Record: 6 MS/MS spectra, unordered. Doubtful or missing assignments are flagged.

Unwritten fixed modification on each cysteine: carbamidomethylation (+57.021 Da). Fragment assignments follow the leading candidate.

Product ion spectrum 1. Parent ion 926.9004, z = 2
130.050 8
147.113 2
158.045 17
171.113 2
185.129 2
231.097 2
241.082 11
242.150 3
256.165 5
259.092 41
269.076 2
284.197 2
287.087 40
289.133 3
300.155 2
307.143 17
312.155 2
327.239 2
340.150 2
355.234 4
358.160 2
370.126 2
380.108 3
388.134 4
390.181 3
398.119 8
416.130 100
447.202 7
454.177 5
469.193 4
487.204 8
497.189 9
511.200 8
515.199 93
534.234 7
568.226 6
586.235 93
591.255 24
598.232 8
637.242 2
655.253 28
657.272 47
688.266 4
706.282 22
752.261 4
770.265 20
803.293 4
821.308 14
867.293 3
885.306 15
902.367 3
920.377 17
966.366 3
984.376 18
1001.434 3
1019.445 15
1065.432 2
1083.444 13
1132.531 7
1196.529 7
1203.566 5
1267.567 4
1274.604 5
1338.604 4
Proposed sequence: not identified

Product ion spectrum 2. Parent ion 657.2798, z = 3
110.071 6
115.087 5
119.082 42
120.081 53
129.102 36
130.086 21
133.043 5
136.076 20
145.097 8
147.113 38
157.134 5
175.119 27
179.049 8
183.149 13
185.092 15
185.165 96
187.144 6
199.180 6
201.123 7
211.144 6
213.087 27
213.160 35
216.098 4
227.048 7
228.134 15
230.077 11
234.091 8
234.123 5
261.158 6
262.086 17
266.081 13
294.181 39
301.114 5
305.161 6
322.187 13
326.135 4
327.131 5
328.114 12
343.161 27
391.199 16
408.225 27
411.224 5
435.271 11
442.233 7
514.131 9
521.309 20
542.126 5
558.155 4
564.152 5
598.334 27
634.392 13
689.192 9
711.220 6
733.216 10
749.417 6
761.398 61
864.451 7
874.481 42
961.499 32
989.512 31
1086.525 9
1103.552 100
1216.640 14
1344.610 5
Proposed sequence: unassigned

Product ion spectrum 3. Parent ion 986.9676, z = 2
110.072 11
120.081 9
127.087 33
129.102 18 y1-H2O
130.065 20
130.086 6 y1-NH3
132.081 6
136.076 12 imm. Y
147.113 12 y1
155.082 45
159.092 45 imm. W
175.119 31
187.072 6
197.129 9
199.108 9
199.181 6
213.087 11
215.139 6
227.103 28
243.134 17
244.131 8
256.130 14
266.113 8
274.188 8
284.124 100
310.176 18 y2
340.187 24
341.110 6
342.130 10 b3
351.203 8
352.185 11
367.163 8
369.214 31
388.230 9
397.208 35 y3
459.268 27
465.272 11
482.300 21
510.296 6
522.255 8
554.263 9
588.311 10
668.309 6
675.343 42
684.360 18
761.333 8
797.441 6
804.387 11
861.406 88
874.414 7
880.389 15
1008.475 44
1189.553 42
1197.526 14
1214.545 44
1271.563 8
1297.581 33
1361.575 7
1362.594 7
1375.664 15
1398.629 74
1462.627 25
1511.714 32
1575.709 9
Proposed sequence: EDPKWQDTNYVLSSYK
Reliability: 35%
Other possibilities: FDDPEVQKDM[+15.9949]KNLSYK - 10%; something unlisted - 55%

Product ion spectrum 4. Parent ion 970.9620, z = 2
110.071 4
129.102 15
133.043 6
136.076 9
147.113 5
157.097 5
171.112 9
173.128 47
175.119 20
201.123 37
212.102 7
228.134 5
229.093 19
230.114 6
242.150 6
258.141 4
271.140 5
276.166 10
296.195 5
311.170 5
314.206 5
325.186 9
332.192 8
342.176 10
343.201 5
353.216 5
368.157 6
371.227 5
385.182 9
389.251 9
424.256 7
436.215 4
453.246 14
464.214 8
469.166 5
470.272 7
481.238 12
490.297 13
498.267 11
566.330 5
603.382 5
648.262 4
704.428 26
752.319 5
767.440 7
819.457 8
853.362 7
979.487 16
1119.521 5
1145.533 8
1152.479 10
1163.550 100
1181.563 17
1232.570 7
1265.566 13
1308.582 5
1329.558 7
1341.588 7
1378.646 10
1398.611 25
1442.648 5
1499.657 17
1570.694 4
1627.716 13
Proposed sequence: unassigned

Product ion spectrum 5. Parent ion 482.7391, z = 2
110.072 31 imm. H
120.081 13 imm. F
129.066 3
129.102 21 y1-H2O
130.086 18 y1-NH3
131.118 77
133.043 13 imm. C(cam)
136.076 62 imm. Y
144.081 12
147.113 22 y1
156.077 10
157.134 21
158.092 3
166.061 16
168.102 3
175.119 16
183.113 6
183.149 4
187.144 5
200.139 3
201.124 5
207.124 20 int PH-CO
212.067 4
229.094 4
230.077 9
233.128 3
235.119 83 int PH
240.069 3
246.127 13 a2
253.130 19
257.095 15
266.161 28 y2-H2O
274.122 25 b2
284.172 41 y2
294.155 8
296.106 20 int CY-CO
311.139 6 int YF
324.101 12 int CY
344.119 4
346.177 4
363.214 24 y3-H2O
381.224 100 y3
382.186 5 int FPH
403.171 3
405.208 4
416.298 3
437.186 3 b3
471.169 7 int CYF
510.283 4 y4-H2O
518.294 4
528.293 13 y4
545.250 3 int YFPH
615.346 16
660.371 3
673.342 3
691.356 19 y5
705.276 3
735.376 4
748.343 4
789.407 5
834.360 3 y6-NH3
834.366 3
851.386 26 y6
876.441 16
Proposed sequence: LCYFPHK
Reliability: 98%
Other possibilities: none
Error: -0.0 ppm
Intensity explained: 66%
Protein's organism: Spodoptera frugiperda

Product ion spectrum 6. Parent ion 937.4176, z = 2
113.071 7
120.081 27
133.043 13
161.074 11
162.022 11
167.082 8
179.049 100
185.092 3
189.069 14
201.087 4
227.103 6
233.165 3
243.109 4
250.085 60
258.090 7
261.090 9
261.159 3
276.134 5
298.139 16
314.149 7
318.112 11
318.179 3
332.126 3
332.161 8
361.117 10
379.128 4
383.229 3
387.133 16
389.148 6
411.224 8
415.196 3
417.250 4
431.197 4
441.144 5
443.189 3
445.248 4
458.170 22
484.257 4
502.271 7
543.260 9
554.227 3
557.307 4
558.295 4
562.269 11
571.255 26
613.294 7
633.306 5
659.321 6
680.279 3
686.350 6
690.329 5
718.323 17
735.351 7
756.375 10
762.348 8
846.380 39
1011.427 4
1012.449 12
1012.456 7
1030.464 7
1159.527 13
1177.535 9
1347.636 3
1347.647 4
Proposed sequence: no reliable match

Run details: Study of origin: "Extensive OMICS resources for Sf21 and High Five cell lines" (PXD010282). The study's record names Spodoptera frugiperda and Trichoplusia ni. The peptides result from digestion with trypsin. These are deconvoluted peaks, so an ion of higher charge, the precursor included, can appear at its 1+ m/z.